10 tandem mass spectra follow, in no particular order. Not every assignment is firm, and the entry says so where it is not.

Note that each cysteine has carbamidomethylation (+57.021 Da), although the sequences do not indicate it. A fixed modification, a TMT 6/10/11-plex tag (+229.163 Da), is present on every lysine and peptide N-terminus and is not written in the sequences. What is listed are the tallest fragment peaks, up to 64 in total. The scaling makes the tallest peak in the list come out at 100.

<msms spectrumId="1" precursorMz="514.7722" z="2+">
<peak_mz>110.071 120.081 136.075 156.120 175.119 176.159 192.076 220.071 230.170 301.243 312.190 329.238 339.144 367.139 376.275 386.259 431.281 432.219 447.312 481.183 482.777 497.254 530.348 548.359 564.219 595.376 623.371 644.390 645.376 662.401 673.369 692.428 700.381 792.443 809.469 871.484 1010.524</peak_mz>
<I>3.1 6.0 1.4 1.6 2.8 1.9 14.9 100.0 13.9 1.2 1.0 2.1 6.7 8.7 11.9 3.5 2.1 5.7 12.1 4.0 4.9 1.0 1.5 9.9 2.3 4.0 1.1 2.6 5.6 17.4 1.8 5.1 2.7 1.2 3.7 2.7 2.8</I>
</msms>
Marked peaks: none made
Hits: no peptide assigned

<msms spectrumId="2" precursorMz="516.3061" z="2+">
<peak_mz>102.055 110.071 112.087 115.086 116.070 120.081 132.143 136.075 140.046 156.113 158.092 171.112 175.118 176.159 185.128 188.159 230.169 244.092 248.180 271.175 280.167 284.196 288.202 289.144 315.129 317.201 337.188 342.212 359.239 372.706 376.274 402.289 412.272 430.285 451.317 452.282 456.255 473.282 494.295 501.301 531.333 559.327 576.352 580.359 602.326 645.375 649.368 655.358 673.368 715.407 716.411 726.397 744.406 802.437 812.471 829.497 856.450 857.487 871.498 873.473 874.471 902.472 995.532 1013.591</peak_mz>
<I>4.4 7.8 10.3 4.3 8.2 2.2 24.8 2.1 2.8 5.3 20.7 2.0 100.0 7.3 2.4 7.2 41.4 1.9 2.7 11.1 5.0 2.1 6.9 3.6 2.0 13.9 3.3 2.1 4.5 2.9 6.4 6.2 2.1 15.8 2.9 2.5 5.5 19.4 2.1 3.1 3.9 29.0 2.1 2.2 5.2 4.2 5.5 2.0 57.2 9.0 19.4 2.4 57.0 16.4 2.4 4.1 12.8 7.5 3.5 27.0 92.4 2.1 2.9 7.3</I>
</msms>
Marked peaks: 175.12 is y1; 288.20 is y2; 359.24 is y3; 473.28 is y4; 602.33 is y5; 715.41 is y6; 317.20 is b1; 430.29 is b2; 559.33 is b3; 673.37 is b4; 744.41 is b5; 857.49 is b6; 158.09 is y1-NH3; 271.18 is y2-NH3; 342.21 is y3-NH3; 456.26 is y4-NH3; 412.27 is b2-H2O; 655.36 is b4-H2O; 726.40 is b5-H2O; 402.29 is a2; 531.33 is a3; 645.38 is a4; 716.41 is a5; 829.50 is a6; 185.13 is int AI; 244.09 is int EN; 315.13 is int ENA; 102.06 is Imm-E; 112.09 is Imm-R-NH3; 230.17 is tag ion
Hits:
- SLENAIR: 45%
- SIENALR: 45%
Mass alone cannot separate the I and L versions.

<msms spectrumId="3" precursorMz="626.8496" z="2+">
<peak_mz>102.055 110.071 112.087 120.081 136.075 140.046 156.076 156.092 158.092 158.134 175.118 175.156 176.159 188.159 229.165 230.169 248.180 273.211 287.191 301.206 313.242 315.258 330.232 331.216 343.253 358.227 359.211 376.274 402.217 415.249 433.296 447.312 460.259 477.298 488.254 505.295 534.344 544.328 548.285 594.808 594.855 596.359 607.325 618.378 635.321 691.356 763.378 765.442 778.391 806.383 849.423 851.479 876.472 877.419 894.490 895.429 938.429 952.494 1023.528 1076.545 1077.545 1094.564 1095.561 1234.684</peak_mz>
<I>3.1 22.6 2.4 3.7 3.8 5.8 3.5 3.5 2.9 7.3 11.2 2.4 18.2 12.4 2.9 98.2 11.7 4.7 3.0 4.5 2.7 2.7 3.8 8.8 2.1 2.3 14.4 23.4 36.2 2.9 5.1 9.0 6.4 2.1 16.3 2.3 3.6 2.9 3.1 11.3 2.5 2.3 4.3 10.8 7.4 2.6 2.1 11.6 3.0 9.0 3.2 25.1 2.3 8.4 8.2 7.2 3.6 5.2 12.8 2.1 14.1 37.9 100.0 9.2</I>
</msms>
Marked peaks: 376.27 is y1; 952.49 is y6; 301.21 is b1; 358.23 is b2; 505.30 is b3; 763.38 is b5; 877.42 is b6; 273.21 is a1; 330.23 is a2; 477.30 is a3; 849.42 is a6; 102.06 is Imm-E; 120.08 is Imm-F; 230.17 is tag ion
Hits:
- AGFEENK: 50%
- GDPGYTGK: 20%
- something else: 30%
Another sequence also explains some of the peaks.

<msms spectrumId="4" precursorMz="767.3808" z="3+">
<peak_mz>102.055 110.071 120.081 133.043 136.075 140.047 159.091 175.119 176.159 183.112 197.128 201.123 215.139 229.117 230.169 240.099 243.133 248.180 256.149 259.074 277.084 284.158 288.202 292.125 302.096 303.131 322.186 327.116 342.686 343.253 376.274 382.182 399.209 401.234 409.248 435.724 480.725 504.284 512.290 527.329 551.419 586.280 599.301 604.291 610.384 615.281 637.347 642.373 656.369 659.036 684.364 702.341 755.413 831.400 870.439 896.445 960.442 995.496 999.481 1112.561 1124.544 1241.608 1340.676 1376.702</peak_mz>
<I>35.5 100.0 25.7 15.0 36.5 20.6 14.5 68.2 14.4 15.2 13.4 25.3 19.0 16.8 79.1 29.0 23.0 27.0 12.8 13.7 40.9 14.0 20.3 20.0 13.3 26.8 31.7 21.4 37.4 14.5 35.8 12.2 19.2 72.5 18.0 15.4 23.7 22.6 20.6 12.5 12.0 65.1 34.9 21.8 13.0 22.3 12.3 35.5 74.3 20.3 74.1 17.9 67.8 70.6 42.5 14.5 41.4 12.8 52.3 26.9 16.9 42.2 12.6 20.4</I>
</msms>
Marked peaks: 175.12 is y1; 399.21 is y3; 512.29 is y4; 755.41 is y7; 870.44 is y8; 435.72 is y8^2; 999.48 is y9; 1112.56 is y10; 1241.61 is y11; 1340.68 is y12; 401.23 is b2; 684.36 is b4; 831.40 is b5; 960.44 is b6; 382.18 is y3-NH3; 896.45 is b6-CH4SO; 656.37 is a4; 302.10 is int EDG; 102.06 is Imm-E; 110.07 is Imm-H; 159.09 is Imm-W; 230.17 is tag ion
Hits:
- GNPWM(ox)EVELEDGSVIHSR: 99%
Modifications: oxidation on M5
Share of listed intensity explained: 50%
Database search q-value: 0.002

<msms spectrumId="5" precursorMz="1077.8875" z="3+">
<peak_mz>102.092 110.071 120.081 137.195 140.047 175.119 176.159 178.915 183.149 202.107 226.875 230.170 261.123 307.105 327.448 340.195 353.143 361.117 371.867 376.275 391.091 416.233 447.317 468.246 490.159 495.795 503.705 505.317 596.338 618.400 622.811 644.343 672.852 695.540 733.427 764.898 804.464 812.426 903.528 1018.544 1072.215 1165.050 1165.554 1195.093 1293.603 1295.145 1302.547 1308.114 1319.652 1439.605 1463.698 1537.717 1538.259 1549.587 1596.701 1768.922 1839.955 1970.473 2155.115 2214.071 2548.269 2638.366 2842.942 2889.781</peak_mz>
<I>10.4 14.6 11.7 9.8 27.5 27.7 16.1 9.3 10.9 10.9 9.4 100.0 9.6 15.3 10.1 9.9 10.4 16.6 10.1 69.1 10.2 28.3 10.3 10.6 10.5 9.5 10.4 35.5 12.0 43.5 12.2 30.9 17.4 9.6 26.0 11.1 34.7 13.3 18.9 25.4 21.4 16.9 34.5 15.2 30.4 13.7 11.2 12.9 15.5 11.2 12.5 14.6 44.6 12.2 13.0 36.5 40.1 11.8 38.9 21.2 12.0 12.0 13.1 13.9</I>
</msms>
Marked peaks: 376.28 is y1; 505.32 is y2; 618.40 is y3; 733.43 is y4; 804.46 is y5; 903.53 is y6; 1018.54 is y7; 1293.60 is y9; 1463.70 is y11; 416.23 is b2; 644.34 is b4; 622.81 is b9^2; 1768.92 is b14; 1839.96 is b15; 2214.07 is b18; 1165.05 is b19^2; 812.43 is b13-NH3^2; 1072.22 is prec-NH3^3; 391.09 is int CDD; 490.16 is int VCDD; 596.34 is int PSIQAV; 230.17 is tag ion; 1165.55 is b19^2 iso1
Hits:
- ADLDSLRDEVPSIQAVCDDVADIEK: 99%
Modifications: only the fixed ones
Share of listed intensity explained: 54%
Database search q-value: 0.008

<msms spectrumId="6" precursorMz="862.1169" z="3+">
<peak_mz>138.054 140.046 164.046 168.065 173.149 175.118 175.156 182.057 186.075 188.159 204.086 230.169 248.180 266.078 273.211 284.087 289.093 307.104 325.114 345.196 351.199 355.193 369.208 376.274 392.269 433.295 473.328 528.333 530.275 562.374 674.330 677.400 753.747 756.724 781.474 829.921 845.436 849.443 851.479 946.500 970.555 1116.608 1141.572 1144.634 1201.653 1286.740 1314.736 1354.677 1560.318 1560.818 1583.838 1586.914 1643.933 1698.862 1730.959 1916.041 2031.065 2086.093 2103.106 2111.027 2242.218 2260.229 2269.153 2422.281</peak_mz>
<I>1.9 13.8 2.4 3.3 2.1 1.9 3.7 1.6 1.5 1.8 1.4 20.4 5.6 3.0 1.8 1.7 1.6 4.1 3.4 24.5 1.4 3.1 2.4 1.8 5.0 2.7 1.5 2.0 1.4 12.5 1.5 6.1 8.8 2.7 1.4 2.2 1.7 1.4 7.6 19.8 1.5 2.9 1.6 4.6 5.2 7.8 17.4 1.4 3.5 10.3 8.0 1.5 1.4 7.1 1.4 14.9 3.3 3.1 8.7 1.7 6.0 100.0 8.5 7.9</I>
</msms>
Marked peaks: none made
Hits: unknown

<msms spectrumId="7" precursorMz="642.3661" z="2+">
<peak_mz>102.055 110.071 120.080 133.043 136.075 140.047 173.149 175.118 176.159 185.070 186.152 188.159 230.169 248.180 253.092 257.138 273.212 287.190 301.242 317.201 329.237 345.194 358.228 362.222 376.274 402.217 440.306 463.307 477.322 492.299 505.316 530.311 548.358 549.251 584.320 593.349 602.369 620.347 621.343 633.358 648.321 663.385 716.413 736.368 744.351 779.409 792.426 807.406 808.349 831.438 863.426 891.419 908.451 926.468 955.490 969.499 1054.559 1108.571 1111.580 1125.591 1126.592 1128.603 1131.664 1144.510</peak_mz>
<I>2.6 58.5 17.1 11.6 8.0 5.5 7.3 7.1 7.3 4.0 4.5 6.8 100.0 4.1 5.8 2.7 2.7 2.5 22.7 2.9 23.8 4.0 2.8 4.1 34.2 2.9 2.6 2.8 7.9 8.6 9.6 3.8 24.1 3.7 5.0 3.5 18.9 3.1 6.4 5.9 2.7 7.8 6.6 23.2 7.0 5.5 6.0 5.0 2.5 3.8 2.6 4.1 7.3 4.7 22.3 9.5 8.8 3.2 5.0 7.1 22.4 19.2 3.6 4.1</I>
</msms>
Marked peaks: 376.27 is y1; 505.32 is y2; 620.35 is y3; 955.49 is y6; 329.24 is b1; 593.35 is b3; 779.41 is b5; 908.45 is b6; 301.24 is a1; 633.36 is prec-H2O^2; 102.06 is Imm-E; 136.08 is Imm-Y; 230.17 is tag ion
Hits:
- VTYADEK: 35%
- VYTADEK: 15%
- something else: 50%
The peaks leave doubt about the order of one residue pair.

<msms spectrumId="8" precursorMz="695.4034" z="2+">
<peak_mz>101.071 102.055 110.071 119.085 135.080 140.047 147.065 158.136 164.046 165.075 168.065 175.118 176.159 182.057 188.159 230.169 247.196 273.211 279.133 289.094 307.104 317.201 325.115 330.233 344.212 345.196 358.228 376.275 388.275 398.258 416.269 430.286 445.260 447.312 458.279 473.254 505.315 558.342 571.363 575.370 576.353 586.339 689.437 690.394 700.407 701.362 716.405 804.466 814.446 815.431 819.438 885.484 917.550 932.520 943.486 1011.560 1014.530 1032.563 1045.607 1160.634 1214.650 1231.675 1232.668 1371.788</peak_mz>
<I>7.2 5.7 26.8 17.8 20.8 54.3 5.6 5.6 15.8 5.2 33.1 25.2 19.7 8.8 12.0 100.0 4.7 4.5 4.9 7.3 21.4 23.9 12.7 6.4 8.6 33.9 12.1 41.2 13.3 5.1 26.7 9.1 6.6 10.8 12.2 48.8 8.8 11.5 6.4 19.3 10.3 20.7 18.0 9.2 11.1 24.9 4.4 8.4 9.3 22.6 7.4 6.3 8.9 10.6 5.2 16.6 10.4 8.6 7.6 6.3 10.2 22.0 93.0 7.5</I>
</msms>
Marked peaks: 376.28 is y1; 505.32 is y2; 576.35 is y3; 689.44 is y4; 804.47 is y5; 917.55 is y6; 1032.56 is y7; 358.23 is b1; 473.25 is b2; 586.34 is b3; 701.36 is b4; 814.45 is b5; 885.48 is b6; 1014.53 is b7; 330.23 is a1; 445.26 is a2; 558.34 is a3; 101.07 is Imm-Q; 102.06 is Imm-E; 230.17 is tag ion
Hits:
- QDIDLAEK: 85%
- QDIDIAEK: 10%
Mass alone cannot separate the I and L versions.
Modifications: only the fixed ones
Share of listed intensity explained: 35%
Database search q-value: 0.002

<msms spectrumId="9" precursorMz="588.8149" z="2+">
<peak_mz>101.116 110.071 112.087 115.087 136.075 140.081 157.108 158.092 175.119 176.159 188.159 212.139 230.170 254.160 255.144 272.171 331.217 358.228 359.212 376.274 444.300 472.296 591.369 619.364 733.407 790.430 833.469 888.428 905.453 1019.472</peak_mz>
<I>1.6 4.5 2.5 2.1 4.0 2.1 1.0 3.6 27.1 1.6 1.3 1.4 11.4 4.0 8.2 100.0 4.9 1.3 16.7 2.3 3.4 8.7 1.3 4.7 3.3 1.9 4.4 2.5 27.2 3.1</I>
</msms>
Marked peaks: 175.12 is y1; 272.17 is y2; 359.21 is b1; 472.30 is b2; 619.36 is b3; 733.41 is b4; 790.43 is b5; 905.45 is b6; 157.11 is y1-H2O; 158.09 is y1-NH3; 254.16 is y2-H2O; 255.14 is y2-NH3; 888.43 is b6-NH3; 331.22 is a1; 444.30 is a2; 591.37 is a3; 112.09 is Imm-R-NH3; 230.17 is tag ion
Hits:
- EIFNGDPR: 95%
Modifications: only the fixed ones
Share of listed intensity explained: 89%
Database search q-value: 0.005

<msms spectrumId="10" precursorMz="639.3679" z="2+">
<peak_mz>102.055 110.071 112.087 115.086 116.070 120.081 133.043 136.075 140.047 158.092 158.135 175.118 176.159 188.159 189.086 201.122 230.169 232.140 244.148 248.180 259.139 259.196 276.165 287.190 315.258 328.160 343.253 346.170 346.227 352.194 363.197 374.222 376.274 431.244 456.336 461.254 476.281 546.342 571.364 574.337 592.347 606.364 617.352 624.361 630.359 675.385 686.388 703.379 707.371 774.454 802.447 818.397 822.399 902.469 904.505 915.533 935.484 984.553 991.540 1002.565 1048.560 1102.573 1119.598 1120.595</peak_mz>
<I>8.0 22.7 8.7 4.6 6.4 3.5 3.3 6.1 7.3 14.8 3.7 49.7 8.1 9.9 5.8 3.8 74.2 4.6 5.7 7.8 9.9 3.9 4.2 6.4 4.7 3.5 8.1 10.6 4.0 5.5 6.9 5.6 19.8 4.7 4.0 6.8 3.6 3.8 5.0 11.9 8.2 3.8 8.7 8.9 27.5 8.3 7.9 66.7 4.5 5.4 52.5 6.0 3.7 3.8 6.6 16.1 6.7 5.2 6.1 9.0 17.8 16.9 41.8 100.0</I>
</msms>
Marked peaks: 175.12 is y1; 276.17 is y2; 363.20 is y3; 476.28 is y4; 904.51 is y8; 991.54 is y9; 287.19 is b1; 374.22 is b2; 461.25 is b3; 574.34 is b4; 703.38 is b5; 802.45 is b6; 915.53 is b7; 1002.57 is b8; 158.09 is y1-NH3; 259.14 is y2-NH3; 346.17 is y3-NH3; 984.55 is b8-H2O; 259.20 is a1; 346.23 is a2; 546.34 is a4; 675.39 is a5; 774.45 is a6; 630.36 is prec-H2O^2; 189.09 is int ST; 201.12 is int SL; 102.06 is Imm-E; 112.09 is Imm-R-NH3; 230.17 is tag ion
Hits:
- GSSLEVISTR: 99%
Modifications: only the fixed ones
Share of listed intensity explained: 54%
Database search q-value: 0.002

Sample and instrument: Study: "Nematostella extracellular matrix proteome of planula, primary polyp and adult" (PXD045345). Organism of origin: Nematostella vectensis. The protease here was trypsin. Measured on Q Exactive.